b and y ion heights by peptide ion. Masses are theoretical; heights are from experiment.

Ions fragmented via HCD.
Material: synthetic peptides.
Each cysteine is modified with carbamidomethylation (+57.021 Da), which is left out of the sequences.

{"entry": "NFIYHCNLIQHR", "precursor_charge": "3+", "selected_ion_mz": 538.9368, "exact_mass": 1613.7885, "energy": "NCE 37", "mz": [175.119, 262.119, 312.178, 375.203, 440.236, 470.743, 539.272, 553.320, 620.804, 666.405, 677.346, 780.448, 835.356, 940.478, 949.398, 1062.483, 1077.537, 1240.600], "intensity": [44, 20, 26, 8, 74, 6, 69, 59, 26, 18, 6, 41, 2, 100, 2, 2, 18, 3], "ann": ["y1", "b2", "y2", "b3", "y3", "y7^2", "y8^2", "y4", "y9^2", "y5", "y10^2", "y6", "b6", "y7", "b7", "b8", "y8", "y9"]}

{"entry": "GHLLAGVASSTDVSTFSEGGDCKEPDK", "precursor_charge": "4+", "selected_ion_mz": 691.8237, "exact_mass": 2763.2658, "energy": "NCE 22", "mz": [147.113, 195.088, 275.161, 308.172, 324.695, 359.193, 360.214, 388.684, 403.730, 421.256, 447.246, 488.235, 492.293, 549.314, 552.579, 555.283, 567.740, 604.817, 611.256, 624.604, 648.383, 653.614, 682.625, 684.790, 706.304, 719.420, 735.314, 776.361, 778.830, 806.452, 828.365, 885.878, 936.402, 979.918, 1005.431, 1023.434, 1058.952, 1109.559], "intensity": [3, 10, 2, 9, 27, 11, 44, 3, 27, 6, 2, 2, 8, 40, 2, 11, 2, 5, 8, 9, 100, 6, 10, 13, 8, 57, 18, 4, 80, 11, 34, 59, 54, 35, 23, 44, 16, 7], "ann": ["y1", "b2", "b6^2", "b3", "b7^2", "y3", "b8^2", "y6^2", "b9^2", "b4", "b10^2", "y4", "b5", "b6", "y15^3", "b12^2", "y10^2", "b13^2", "y11^2", "y17^3", "b7", "y18^3", "y19^3", "y12^2", "y20^3", "b8", "y13^2", "y6", "y14^2", "b9", "y15^2", "y16^2", "y17^2", "y18^2", "y9", "y19^2", "y20^2", "b12"]}

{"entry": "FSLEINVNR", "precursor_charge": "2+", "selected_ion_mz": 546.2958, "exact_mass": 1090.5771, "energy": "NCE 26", "mz": [175.119, 235.108, 289.162, 308.182, 348.192, 388.230, 429.246, 472.762, 477.234, 502.273, 590.318, 615.357, 744.400, 803.430, 857.484, 944.516], "intensity": [6, 42, 15, 2, 5, 11, 24, 3, 25, 68, 4, 94, 100, 2, 79, 40], "ann": ["y1", "b2", "y2", "y5^2", "b3", "y3", "y7^2", "y8^2", "b4", "y4", "b5", "y5", "y6", "b7", "y7", "y8"]}

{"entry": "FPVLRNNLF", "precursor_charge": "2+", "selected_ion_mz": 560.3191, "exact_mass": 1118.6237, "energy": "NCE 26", "mz": [166.086, 245.128, 279.170, 344.197, 393.213, 421.238, 438.259, 457.281, 477.780, 486.785, 507.256, 613.382, 663.357, 727.425, 776.441, 841.468, 875.510, 954.552, 972.562], "intensity": [17, 20, 6, 9, 1, 20, 2, 3, 47, 100, 1, 3, 10, 1, 23, 12, 33, 9, 14], "ann": ["y1", "b2", "y2", "b3", "y3", "b7^2", "y7^2", "b4", "b8^2", "y8^2", "y4", "b5", "y5", "b6", "y6", "b7", "y7", "b8", "y8"]}

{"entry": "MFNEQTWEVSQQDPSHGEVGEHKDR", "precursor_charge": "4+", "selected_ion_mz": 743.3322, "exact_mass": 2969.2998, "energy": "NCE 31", "mz": [175.119, 279.116, 393.159, 420.720, 449.885, 522.202, 582.281, 602.610, 625.797, 674.324, 731.837, 751.308, 795.866, 859.896, 903.412, 952.946, 1026.496, 1110.507, 1347.640], "intensity": [25, 25, 12, 9, 10, 11, 17, 19, 8, 100, 38, 10, 28, 15, 93, 42, 15, 28, 13], "ann": ["y1", "b2", "b3", "y7^2", "y12^3", "b4", "y10^2", "y16^3", "y11^2", "y12^2", "y13^2", "b6", "y14^2", "y15^2", "y16^2", "y17^2", "y9", "y19^2", "y12"]}

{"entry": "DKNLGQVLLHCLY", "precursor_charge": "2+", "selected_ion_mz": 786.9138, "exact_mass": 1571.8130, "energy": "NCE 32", "mz": [182.081, 244.129, 295.165, 358.172, 434.748, 455.196, 471.256, 491.290, 528.278, 559.819, 592.255, 608.331, 639.835, 656.336, 696.377, 705.339, 729.400, 755.405, 818.423, 868.489, 917.491, 981.573, 1045.550, 1102.571, 1118.632, 1215.655, 1278.662, 1329.698], "intensity": [10, 79, 11, 59, 1, 33, 36, 1, 9, 33, 100, 5, 59, 12, 20, 33, 10, 18, 29, 14, 18, 22, 7, 53, 24, 19, 2, 16], "ann": ["y1", "b2", "y2", "b3", "b8^2", "y3", "b4", "b9^2", "b5", "b10^2", "y4", "y10^2", "b11^2", "b6", "b12^2", "y5", "y12^2", "b7", "y6", "b8", "y7", "b9", "y8", "y9", "b10", "y10", "b11", "y11"]}

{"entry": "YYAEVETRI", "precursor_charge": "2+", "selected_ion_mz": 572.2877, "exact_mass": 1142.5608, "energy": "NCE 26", "mz": [132.102, 288.203, 309.184, 327.134, 373.706, 389.251, 398.171, 409.224, 490.756, 506.740, 518.293, 527.214, 617.362, 626.282, 746.404, 755.325, 817.441, 980.505, 1012.473], "intensity": [1, 1, 1, 35, 1, 7, 12, 1, 3, 3, 16, 6, 22, 2, 25, 1, 100, 12, 1], "ann": ["y1", "y2", "y5^2", "b2", "y6^2", "y3", "b3", "y7^2", "y8^2", "b8^2", "y4", "b4", "y5", "b5", "y6", "b6", "y7", "y8", "b8"]}

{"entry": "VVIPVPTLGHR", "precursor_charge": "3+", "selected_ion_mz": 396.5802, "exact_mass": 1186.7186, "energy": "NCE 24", "mz": [156.593, 175.119, 185.103, 199.144, 241.645, 292.169, 312.178, 312.228, 340.696, 369.199, 390.230, 409.281, 438.756, 482.283, 495.298, 508.349, 544.832, 583.331, 680.384, 779.452, 876.505], "intensity": [1, 3, 1, 53, 1, 1, 1, 4, 66, 8, 6, 2, 32, 9, 30, 2, 1, 8, 100, 7, 9], "ann": ["y2^2", "y1", "y3^2", "b2", "y4^2", "y5^2", "y2", "b3", "y6^2", "y3", "y7^2", "b4", "y8^2", "y4", "y9^2", "b5", "y10^2", "y5", "y6", "y7", "y8"]}

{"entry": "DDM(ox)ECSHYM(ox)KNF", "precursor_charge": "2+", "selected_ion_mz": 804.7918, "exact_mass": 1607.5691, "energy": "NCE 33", "mz": [166.086, 231.061, 280.129, 378.097, 408.224, 507.139, 555.260, 665.231, 689.765, 718.323, 722.252, 855.382, 891.261, 942.414, 1054.324, 1102.444, 1201.359], "intensity": [29, 61, 81, 100, 75, 36, 32, 27, 23, 39, 61, 19, 42, 21, 35, 17, 31], "ann": ["y1", "b2", "y2", "b3", "y3", "b4", "y4", "b10^2", "y10^2", "y5", "b11^2", "y6", "b7", "y7", "b8", "y8", "b9"]}

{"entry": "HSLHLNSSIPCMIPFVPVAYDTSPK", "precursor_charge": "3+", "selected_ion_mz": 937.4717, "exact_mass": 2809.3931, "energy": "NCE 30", "mz": [244.166, 351.688, 432.245, 438.720, 475.241, 489.251, 495.262, 543.788, 547.272, 588.325, 623.803, 660.845, 689.324, 702.368, 710.336, 745.866, 781.373, 876.432, 977.494, 989.516, 1076.562, 1246.600, 1320.683, 1377.640, 1490.724], "intensity": [5, 3, 10, 10, 5, 3, 14, 4, 6, 5, 32, 4, 26, 8, 10, 9, 12, 14, 98, 67, 12, 5, 100, 5, 9], "ann": ["y2", "b6^2", "y4", "b8^2", "b4", "y9^2", "b9^2", "b10^2", "y5", "b5", "b11^2", "y12^2", "b12^2", "b6", "y6", "b13^2", "y7", "b8", "y9", "b9", "y10", "b11", "y12", "b12", "b13"]}

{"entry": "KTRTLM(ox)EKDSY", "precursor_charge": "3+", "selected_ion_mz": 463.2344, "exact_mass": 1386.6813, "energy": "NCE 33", "mz": [182.081, 193.629, 230.150, 244.153, 269.113, 300.695, 384.140, 438.734, 502.781, 512.235, 560.295, 579.777, 600.383, 603.811, 630.300, 641.278, 788.313, 876.461], "intensity": [88, 2, 2, 2, 34, 2, 3, 7, 11, 13, 21, 13, 5, 23, 100, 10, 7, 15], "ann": ["y1", "b3^2", "b2", "b4^2", "y2", "b5^2", "y3", "b7^2", "b8^2", "y4", "b9^2", "y9^2", "b5", "b10^2", "y10^2", "y5", "y6", "b7"]}

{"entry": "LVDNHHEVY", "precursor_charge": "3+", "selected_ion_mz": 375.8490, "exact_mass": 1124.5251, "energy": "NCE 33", "mz": [182.081, 213.160, 281.150, 328.187, 358.677, 399.680, 423.199, 457.194, 506.728, 547.251, 579.289, 684.310, 716.347, 845.390, 913.380], "intensity": [100, 14, 8, 2, 6, 1, 5, 1, 2, 5, 11, 2, 10, 5, 2], "ann": ["y1", "b2", "y2", "b3", "b6^2", "y6^2", "b7^2", "y7^2", "y8^2", "y4", "b5", "y5", "b6", "b7", "y7"]}

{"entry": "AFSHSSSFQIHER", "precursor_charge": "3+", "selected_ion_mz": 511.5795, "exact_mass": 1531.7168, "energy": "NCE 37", "mz": [175.119, 219.113, 221.114, 277.656, 304.162, 415.219, 441.220, 443.204, 502.251, 530.236, 545.767, 554.305, 617.268, 682.363, 704.300, 829.432, 851.368, 916.464, 979.427, 1003.496, 1090.528], "intensity": [46, 14, 25, 4, 27, 8, 100, 3, 8, 12, 9, 72, 3, 36, 12, 14, 7, 11, 5, 15, 34], "ann": ["y1", "b2", "y3^2", "y4^2", "y2", "y6^2", "y3", "b4", "y8^2", "b5", "y9^2", "y4", "b6", "y5", "b7", "y6", "b8", "y7", "b9", "y8", "y9"]}

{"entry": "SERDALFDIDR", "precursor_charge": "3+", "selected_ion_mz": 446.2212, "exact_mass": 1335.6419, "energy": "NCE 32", "mz": [175.119, 202.119, 244.609, 280.127, 290.146, 333.166, 336.669, 373.183, 403.230, 488.210, 518.257, 559.247, 560.791, 625.312, 665.325, 672.331, 778.409, 819.400, 934.427], "intensity": [42, 1, 3, 3, 20, 4, 1, 3, 65, 24, 100, 71, 2, 1, 60, 75, 2, 3, 5], "ann": ["y1", "y3^2", "b4^2", "b5^2", "y2", "y5^2", "b6^2", "b3", "y3", "b4", "y4", "b5", "y9^2", "y10^2", "y5", "b6", "y6", "b7", "b8"]}